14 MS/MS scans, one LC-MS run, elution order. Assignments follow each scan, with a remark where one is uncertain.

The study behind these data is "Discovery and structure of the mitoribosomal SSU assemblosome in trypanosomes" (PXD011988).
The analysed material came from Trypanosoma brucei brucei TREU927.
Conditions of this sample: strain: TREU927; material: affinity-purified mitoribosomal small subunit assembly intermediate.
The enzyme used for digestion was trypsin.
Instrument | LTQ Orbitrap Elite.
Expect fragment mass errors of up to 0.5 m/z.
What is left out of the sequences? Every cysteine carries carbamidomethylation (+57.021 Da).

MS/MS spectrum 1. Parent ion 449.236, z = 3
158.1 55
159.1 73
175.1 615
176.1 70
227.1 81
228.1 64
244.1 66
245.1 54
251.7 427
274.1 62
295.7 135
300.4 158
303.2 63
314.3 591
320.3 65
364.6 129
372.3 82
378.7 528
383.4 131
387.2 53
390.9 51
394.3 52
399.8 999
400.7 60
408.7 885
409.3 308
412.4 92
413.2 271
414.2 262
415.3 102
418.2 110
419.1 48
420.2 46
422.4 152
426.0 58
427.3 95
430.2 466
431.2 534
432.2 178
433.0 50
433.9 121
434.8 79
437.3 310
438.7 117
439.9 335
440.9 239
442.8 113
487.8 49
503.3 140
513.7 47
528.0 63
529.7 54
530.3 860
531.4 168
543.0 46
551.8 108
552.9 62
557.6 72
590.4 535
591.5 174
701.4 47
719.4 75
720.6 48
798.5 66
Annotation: 227.1 y2-NH3 | 244.1 y2 | 295.7 y5++ | 303.2 b2-NH3 | 314.3 b5++ | 320.3 b2 | 372.3 y3 | 378.7 b6++ | 408.7 y7++ | 413.2 b7-H2O++ | 422.4 b7++ | 487.8 b8++ | 503.3 y4 | 513.7 y9++ | 530.3 b4 | 531.4 b4 isotope | 551.8 b9++ | 590.4 y5 | 591.5 y5 isotope | 719.4 y6
Proposed sequence: YRPIPESMQPK (firm)
Protein match: Uncharacterized protein (Tb11.55.0016, Q386Z1)

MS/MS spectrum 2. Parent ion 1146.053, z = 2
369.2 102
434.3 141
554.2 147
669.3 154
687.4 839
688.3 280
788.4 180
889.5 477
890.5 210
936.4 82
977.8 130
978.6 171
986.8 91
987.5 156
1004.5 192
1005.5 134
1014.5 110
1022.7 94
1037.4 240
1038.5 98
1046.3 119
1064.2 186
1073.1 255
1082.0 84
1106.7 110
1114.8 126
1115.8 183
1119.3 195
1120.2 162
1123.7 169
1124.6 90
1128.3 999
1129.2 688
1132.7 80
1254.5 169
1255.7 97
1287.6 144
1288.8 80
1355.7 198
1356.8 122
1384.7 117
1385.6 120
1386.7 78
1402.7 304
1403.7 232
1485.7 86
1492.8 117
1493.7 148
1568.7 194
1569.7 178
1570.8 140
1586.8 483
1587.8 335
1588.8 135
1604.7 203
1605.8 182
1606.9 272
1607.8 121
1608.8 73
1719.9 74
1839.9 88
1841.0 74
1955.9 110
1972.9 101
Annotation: 369.2 b3-H2O | 434.3 y4 | 554.2 b5-H2O | 669.3 y7-H2O or y13-H2O++ | 687.4 y7 | 688.3 y7 isotope | 788.4 y8 | 889.5 y9 | 890.5 y9 isotope | 936.4 b8 | 1004.5 y10 | 1005.5 y10 isotope | 1022.7 b19++ | 1037.4 b9 | 1038.5 b9 isotope | 1046.3 y19++ | 1132.7 b10-H2O | 1254.5 y12 | 1255.7 y12 isotope | 1287.6 b11 | 1288.8 b11 isotope | 1355.7 y13 | 1356.8 y13 isotope | 1384.7 b12-H2O | 1385.6 b12-NH3 | 1386.7 b12-NH3 isotope | 1402.7 b12 | 1403.7 b12 isotope | 1485.7 b13-H2O | 1492.8 y14 | 1586.8 b14-H2O | 1587.8 b14-H2O isotope | 1604.7 b14 | 1605.8 b14 isotope | 1606.9 y15 | 1607.8 y15 isotope | 1719.9 y16 | 1839.9 b17-H2O | 1955.9 b18-NH3 | 1972.9 b18
Proposed sequence: EAWNAINHTLHDTTPGVDATK (firm)
Protein match: AAA+ ATPase domain-containing protein (Tb06.2N9.620, Q584X8)

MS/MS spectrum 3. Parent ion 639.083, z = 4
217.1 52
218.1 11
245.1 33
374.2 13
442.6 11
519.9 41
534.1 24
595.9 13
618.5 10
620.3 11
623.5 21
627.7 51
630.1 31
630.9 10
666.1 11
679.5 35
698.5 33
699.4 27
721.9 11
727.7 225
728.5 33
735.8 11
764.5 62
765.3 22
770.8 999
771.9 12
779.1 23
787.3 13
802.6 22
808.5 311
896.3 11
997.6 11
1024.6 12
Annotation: 217.1 a2 | 245.1 b2 | 519.9 y14+++ | 679.5 y18+++ | 727.7 y20+++ | 770.8 y21+++ | 779.1 y14++ | 808.5 y22+++
Proposed sequence: MLESGIRPLPETYVALHDATSPR (firm)
Protein match: Uncharacterized protein (Tb08.28L1.130, Q57YZ6)

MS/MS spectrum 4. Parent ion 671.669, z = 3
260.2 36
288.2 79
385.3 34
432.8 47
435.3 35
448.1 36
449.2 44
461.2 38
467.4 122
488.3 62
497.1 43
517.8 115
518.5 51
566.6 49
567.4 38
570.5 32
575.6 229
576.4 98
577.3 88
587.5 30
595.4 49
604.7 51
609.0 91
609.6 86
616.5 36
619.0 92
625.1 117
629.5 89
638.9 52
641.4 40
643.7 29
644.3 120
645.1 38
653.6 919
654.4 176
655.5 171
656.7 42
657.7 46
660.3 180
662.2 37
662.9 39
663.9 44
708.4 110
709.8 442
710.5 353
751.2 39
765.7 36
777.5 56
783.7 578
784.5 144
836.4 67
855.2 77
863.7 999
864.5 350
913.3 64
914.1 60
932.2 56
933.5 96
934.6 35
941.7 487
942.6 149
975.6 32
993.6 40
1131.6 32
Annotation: none
Proposed sequence: not identified

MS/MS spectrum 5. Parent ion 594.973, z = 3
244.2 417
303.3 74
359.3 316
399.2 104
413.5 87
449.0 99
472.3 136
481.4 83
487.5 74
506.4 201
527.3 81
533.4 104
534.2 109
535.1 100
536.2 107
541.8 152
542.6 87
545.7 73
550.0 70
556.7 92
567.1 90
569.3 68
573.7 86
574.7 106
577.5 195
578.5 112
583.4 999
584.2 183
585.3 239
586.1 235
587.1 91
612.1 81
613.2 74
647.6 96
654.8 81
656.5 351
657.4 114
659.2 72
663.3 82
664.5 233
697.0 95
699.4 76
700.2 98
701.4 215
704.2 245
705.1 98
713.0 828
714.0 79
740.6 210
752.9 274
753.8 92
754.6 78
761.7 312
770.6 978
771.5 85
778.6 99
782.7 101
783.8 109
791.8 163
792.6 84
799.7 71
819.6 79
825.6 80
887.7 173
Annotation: 244.2 y2 | 359.3 y3 | 413.5 b7++ | 449.0 b8++ | 472.3 y4 | 506.4 b9++ | 541.8 b10++ | 583.4 b11-H2O++ or y5-NH3 | 656.5 b12++ | 701.4 y6 | 713.0 b13++ | 761.7 b14-H2O++ | 770.6 b14++ | 825.6 b7
Proposed sequence: QHDIFALADATQIDPK (firm)
Protein match: Succinate--CoA ligase [ADP-forming] subunit beta, mitochondrial (Tb10.6k15.3250, Q38AM2)

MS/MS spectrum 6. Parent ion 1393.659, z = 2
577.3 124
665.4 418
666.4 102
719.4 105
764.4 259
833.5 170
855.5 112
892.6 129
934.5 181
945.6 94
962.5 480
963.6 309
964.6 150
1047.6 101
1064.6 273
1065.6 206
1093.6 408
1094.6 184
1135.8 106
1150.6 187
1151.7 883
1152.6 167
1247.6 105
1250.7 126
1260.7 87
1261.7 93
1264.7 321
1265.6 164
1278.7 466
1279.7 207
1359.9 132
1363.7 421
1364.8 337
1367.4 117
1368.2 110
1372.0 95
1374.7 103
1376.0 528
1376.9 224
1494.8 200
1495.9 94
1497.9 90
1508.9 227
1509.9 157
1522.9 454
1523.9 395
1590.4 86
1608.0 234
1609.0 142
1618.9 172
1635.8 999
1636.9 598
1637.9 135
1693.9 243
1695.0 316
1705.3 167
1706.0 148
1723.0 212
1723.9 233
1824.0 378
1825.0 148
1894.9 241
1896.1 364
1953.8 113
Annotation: 577.3 b4 | 665.4 y7 | 666.4 y7 isotope | 719.4 b6 | 764.4 y8 | 833.5 b7 | 892.6 y9 | 934.5 a8 | 945.6 y10-H2O or b8-NH3 | 962.5 b8 | 963.6 y10 | 964.6 y10 isotope | 1047.6 y11-NH3 | 1064.6 y11 | 1093.6 b9 | 1094.6 b9 isotope | 1150.6 b10 | 1151.7 y12 | 1152.6 y12 isotope | 1250.7 a11 | 1260.7 b11-H2O | 1261.7 b11-NH3 | 1264.7 y13 | 1265.6 y13 isotope | 1278.7 b11 | 1279.7 b11 isotope | 1363.7 a12 | 1374.7 b12-NH3 | 1494.8 a13 | 1508.9 y15 | 1509.9 y15 isotope | 1522.9 b13 | 1523.9 b13 isotope | 1618.9 y16-H2O or b14-NH3 | 1635.8 b14 | 1636.9 y16 | 1637.9 y16 isotope | 1693.9 y17 | 1695.0 y17 isotope | 1706.0 b15-NH3 | 1723.0 b15 | 1723.9 b15 isotope | 1824.0 b16 | 1825.0 y18 | 1894.9 b17
Proposed sequence: RYEQAANEMGQLMLSTAQVSSESAGK (firm)
Protein match: AB hydrolase-1 domain-containing protein (Tb07.15M23.630, Q57Y49)

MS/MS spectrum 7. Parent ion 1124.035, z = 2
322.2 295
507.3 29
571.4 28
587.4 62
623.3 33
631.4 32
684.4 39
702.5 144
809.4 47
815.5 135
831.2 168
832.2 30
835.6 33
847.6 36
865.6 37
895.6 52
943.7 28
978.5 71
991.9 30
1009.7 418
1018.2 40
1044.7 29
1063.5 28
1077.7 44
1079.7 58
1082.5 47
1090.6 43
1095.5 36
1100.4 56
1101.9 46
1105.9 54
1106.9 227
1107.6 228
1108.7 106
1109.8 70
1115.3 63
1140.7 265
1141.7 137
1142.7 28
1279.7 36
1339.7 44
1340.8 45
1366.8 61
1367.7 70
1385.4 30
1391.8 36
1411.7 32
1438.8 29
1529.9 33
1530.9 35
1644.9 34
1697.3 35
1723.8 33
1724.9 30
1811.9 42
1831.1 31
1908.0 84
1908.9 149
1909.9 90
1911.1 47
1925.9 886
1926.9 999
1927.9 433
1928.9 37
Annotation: 322.2 y2 | 507.3 y4-NH3 | 587.4 b5 | 623.3 y5 | 684.4 b6-NH3 | 809.4 y6 | 831.2 y13++ | 847.6 b7-NH3 | 895.6 y14++ | 1018.2 y16++ | 1090.6 b9-NH3 | 1107.6 b9 | 1108.7 b9 isotope | 1140.7 y9 | 1141.7 y9 isotope | 1279.7 y10-NH3 | 1366.8 y11-NH3 | 1438.8 b12 | 1723.8 b14 | 1724.9 b14 isotope | 1908.0 b16-H2O | 1908.9 b16-NH3 | 1909.9 b16-NH3 isotope | 1925.9 b16 | 1926.9 b16 isotope
Proposed sequence: VIMNENYSRPSFWVSDFR (good)
Protein match: Uncharacterized protein (Tb11.01.0500, Q384L5)

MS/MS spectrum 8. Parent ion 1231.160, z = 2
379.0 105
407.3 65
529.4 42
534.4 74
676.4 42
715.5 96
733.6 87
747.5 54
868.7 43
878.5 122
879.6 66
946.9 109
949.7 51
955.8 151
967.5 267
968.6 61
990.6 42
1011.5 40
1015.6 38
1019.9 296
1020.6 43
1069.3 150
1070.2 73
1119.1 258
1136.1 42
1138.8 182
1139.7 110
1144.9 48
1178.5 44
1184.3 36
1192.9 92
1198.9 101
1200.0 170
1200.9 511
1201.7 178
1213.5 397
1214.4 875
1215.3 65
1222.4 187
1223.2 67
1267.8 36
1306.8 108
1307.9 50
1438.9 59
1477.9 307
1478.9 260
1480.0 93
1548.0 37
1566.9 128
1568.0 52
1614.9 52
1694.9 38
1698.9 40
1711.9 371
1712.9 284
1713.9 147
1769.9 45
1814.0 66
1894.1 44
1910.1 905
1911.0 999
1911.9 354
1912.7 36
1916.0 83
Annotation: 407.3 b4-NH3 | 529.4 y4 | 534.4 b5-H2O | 676.4 y5 | 733.6 b7-NH3 | 747.5 y6 | 878.5 y7 | 879.6 y7 isotope | 955.8 y16++ | 967.5 b9-NH3 | 968.6 b9-NH3 isotope | 990.6 y8-NH3 | 1019.9 y17++ | 1069.3 y18++ | 1138.8 y9 | 1139.7 y9 isotope | 1222.4 prec-H2O++ | 1267.8 y10 | 1306.8 b12-NH3 | 1307.9 b12-NH3 isotope | 1477.9 y12 | 1478.9 y12 isotope | 1566.9 b14-NH3 | 1568.0 b14-NH3 isotope | 1614.9 y13 | 1694.9 y14-NH3 | 1711.9 y14 | 1712.9 y14 isotope | 1910.1 y16 | 1911.0 y16 isotope | 1916.0 b17-NH3
Proposed sequence: QPVVKPTPHPLEMEMAFLLQR (firm)
Protein match: Large ribosomal subunit protein mL46 (Tb07.26A24.460, Q57X87)

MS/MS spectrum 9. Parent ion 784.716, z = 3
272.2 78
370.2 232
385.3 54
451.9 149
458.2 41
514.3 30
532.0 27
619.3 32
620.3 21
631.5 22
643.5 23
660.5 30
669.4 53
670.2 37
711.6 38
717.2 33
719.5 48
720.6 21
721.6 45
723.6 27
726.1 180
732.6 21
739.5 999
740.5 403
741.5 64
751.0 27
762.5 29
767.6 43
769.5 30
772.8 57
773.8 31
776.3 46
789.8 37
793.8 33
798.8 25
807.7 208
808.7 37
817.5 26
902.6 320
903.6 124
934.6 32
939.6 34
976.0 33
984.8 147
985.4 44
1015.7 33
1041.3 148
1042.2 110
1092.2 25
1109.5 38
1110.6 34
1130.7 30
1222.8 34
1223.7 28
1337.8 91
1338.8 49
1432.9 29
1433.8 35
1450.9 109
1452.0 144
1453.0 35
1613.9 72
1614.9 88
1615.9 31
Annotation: 272.2 y2 | 370.2 y6++ | 385.3 y3 | 451.9 y7++ | 514.3 y4 | 660.5 b13-H2O++ | 669.4 b13++ | 719.5 b7 | 720.6 b7 isotope | 726.1 b14++ | 739.5 y6 | 740.5 y6 isotope | 807.7 b15++ | 817.5 y14++ | 902.6 y7 | 903.6 y7 isotope | 984.8 b18++ | 1015.7 y8 | 1041.3 b19++ | 1109.5 b11 | 1130.7 y9 | 1222.8 b12 | 1223.7 b12 isotope | 1337.8 b13 | 1338.8 b13 isotope | 1432.9 b14-H2O | 1450.9 b14 | 1613.9 b15 | 1614.9 b15 isotope
Proposed sequence: GLASFNESSTDIDLYPQELPR (firm)
Protein match: Small ribosomal subunit protein mS29 (Tb06.3A7.780, Q585C2)

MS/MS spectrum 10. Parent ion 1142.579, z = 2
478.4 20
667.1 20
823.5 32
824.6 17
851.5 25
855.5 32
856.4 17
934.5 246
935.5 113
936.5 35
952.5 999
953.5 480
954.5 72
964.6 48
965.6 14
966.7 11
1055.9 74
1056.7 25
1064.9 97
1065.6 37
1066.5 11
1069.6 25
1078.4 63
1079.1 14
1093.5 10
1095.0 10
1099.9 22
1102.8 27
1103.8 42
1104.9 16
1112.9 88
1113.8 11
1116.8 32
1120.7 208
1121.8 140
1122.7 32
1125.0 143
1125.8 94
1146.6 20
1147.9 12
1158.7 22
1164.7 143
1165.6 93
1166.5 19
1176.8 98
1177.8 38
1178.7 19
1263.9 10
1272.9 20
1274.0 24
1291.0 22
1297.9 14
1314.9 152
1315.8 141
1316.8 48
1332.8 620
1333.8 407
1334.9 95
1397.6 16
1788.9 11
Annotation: 851.5 y7 | 934.5 b8-H2O | 952.5 b8 | 953.5 b8 isotope | 1078.4 y18++ | 1102.8 y9-H2O | 1103.8 y9-NH3 | 1104.9 y9-NH3 isotope | 1120.7 y9 | 1121.8 y9 isotope | 1146.6 b10-H2O | 1164.7 b10 | 1165.6 b10 isotope | 1314.9 y11-H2O | 1315.8 y11-H2O isotope | 1332.8 y11 | 1333.8 y11 isotope | 1788.9 b15-H2O
Proposed sequence: ERYGAFIDPDLRPFEGVFR (good)
Protein match: Uncharacterized protein (Tb10.70.7650, Q38CI0)

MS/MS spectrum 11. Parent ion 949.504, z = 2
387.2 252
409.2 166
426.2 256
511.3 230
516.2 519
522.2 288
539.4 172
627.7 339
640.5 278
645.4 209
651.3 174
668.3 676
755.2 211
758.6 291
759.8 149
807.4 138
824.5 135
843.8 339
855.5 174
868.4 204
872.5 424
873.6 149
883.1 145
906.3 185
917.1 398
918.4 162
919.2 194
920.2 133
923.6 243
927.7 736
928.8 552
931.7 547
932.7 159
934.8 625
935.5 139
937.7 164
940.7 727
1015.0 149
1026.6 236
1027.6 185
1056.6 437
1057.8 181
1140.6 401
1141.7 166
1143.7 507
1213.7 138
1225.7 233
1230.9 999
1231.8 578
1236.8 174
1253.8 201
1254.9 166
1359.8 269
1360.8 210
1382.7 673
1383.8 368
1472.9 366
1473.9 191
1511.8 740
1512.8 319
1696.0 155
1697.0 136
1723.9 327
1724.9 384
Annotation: 387.2 y3 | 409.2 b4-NH3 | 426.2 b4 | 511.3 a5 | 516.2 y4 | 522.2 b5-NH3 | 539.4 b5 | 645.4 y5 | 651.3 b6-NH3 | 668.3 b6 | 758.6 y6 | 759.8 y6 isotope | 824.5 b8-H2O | 843.8 y15++ | 855.5 y7-NH3 | 872.5 y7 | 873.6 y7 isotope | 940.7 prec-H2O++ | 1026.6 b10 | 1027.6 b10 isotope | 1056.6 y9 | 1057.8 y9 isotope | 1140.6 b11 | 1141.7 b11 isotope | 1143.7 y10 | 1213.7 y11-NH3 | 1225.7 a12 | 1253.8 b12 | 1254.9 b12 isotope | 1359.8 y12 | 1360.8 y12 isotope | 1382.7 b13 | 1383.8 b13 isotope | 1472.9 y13 | 1473.9 y13 isotope | 1511.8 b14 | 1512.8 b14 isotope | 1723.9 b16 | 1724.9 b16 isotope
Proposed sequence: (-17.03)-QTGRLESSLANIEEVLR (firm)
Protein match: Tetratricopeptide repeat (Tb06.4F7.470, Q585Z1)

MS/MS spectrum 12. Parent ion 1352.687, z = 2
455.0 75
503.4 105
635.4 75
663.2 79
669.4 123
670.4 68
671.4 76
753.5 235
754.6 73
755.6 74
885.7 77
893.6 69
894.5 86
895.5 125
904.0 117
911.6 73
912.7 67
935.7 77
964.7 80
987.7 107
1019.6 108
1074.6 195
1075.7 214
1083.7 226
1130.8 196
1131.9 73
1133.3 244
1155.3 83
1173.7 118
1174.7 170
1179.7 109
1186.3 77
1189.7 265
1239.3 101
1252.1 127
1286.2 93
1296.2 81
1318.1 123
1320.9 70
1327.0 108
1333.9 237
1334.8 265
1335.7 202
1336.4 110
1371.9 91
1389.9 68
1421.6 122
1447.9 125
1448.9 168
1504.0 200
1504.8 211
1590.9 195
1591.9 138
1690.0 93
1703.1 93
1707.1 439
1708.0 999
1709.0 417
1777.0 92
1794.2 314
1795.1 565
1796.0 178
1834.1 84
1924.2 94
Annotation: 503.4 y5 | 669.4 b6 | 670.4 b6 isotope | 753.5 y7 | 754.6 y7 isotope | 755.6 a7 | 893.6 b8-H2O | 894.5 b8-NH3 | 911.6 b8 | 987.7 y9 | 1074.6 y10 | 1173.7 y11 | 1333.9 y12 | 1371.9 b12 | 1504.0 a13 | 1690.0 y15-NH3 or a15 | 1707.1 y15 | 1777.0 y16-NH3 or a16 | 1794.2 y16
Proposed sequence: DLVLVENQSPYLCVSSFHLAIDGK (good)
Protein match: Ubiquitin-like domain-containing protein (Tb03.48O8.680, Q582T9)

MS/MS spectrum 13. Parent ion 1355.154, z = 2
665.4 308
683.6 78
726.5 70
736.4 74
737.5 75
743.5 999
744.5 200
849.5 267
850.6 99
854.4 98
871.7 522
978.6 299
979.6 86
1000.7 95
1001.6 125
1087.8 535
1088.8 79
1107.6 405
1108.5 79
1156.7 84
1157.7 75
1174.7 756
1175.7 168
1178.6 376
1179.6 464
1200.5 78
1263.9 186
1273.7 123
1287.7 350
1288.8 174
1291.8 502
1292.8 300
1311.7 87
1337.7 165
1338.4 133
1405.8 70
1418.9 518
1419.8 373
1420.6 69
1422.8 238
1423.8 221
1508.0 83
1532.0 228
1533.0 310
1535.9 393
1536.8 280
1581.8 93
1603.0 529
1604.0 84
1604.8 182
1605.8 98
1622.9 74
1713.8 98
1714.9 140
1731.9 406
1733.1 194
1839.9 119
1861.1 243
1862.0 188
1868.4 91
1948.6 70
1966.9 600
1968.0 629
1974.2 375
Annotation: 665.4 b6 | 726.5 y6-NH3 | 736.4 b7 | 743.5 y6 | 744.5 y6 isotope | 849.5 b8 | 850.6 b8 isotope | 871.7 y7 | 978.6 b9 | 979.6 b9 isotope | 1000.7 y8 | 1087.8 y9 | 1088.8 y9 isotope | 1107.6 b10 | 1108.5 b10 isotope | 1156.7 y10-H2O | 1174.7 y10 | 1175.7 y10 isotope | 1178.6 b11 | 1273.7 b12-H2O | 1287.7 y11 | 1288.8 y11 isotope | 1291.8 b12 | 1292.8 b12 isotope | 1405.8 b13-NH3 | 1418.9 y12 | 1419.8 y12 isotope | 1422.8 b13 | 1423.8 b13 isotope | 1532.0 y13 | 1535.9 b14 | 1536.8 b14 isotope | 1603.0 y14 | 1604.0 y14 isotope | 1622.9 b15 | 1714.9 y15-NH3 | 1731.9 y15 | 1733.1 y15 isotope | 1861.1 y16 | 1862.0 y16 isotope | 1966.9 b18 | 1968.0 b18 isotope | 1974.2 y17
Proposed sequence: (-17.03)-QLGMDHALEEALMLSSEQPPLNFR (firm)
Protein match: Uncharacterized protein (Tb10.389.1710, Q389D7)

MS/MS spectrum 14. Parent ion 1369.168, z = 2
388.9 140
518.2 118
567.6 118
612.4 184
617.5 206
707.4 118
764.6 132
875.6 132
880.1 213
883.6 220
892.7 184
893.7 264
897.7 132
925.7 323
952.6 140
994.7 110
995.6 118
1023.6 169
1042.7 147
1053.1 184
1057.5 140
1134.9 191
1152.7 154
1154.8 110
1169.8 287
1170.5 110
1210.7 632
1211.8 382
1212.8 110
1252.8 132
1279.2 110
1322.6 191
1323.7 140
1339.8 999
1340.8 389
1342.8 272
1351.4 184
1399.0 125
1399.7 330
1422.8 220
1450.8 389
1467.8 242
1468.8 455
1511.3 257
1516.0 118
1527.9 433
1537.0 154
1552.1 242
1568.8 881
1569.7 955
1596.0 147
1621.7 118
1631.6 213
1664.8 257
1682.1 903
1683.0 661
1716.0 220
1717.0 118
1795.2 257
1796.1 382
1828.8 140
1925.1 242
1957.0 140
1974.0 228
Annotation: 567.6 b6-H2O | 617.5 y5 | 764.6 y6 | 875.6 y7-H2O | 893.7 y7 | 925.7 b10-H2O | 1152.7 b12-NH3 | 1169.8 b12 | 1210.7 y10 | 1211.8 y10 isotope | 1252.8 b13-H2O | 1339.8 y11 | 1340.8 y11 isotope | 1399.0 b14 | 1450.8 y12-NH3 | 1467.8 y12 | 1527.9 b15 | 1568.8 y13 | 1569.7 y13 isotope | 1682.1 y14 | 1683.0 y14 isotope | 1716.0 b17 | 1717.0 b17 isotope | 1795.2 y15 | 1957.0 b19-NH3 | 1974.0 b19
Proposed sequence: AQNALSASAEILTQEGMEEFVEELK (firm)
Protein match: Mitochondrial RNA binding complex 1 subunit domain-containing protein (Tb07.29K4.480, Q57VS6)